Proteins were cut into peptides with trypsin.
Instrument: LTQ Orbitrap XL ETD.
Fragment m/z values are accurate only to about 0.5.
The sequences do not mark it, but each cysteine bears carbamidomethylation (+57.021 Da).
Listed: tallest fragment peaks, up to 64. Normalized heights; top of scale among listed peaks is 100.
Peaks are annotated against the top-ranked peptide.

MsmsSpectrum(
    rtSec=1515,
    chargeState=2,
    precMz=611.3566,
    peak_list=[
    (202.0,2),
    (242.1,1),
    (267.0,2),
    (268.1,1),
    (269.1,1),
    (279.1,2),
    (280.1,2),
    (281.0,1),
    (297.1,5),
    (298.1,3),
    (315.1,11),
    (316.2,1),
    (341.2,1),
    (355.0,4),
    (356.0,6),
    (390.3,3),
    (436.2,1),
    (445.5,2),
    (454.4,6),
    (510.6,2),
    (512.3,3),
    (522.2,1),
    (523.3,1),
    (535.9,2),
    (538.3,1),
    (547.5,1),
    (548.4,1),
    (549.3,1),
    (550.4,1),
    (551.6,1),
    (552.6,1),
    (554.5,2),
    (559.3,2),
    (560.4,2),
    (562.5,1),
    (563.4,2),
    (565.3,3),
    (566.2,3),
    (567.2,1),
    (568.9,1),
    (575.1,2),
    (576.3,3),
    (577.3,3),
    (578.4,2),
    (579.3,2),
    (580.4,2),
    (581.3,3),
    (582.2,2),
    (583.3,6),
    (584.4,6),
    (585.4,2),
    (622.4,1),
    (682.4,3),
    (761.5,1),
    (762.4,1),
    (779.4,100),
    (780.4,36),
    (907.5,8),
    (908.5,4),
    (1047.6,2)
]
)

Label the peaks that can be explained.
512.3,y4
583.3,y5 +A
779.4,y7 +PV
390.3,y7(2+)
907.5,y8 +K
454.4,y8(2+)
554.5,y10(2+) +SL
315.1,b3 +NSL
1047.6,b10
565.3,y5-18
297.1,b3-18
780.4,y7 iso1
908.5,y8 iso1

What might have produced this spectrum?
NSLKPVATVHR, almost certain, 99%

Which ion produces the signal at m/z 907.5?
The peak at m/z 907.5 is the ion y8, which here means the last 8 residues (KPVATVHR), charge 1+.

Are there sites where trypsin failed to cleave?
Zero.

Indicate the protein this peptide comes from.
Plasma membrane ATPase (ECC02_007576, A0A7J6XYM2), residues 144 to 154; the same sequence is also encoded elsewhere (other genes: 25).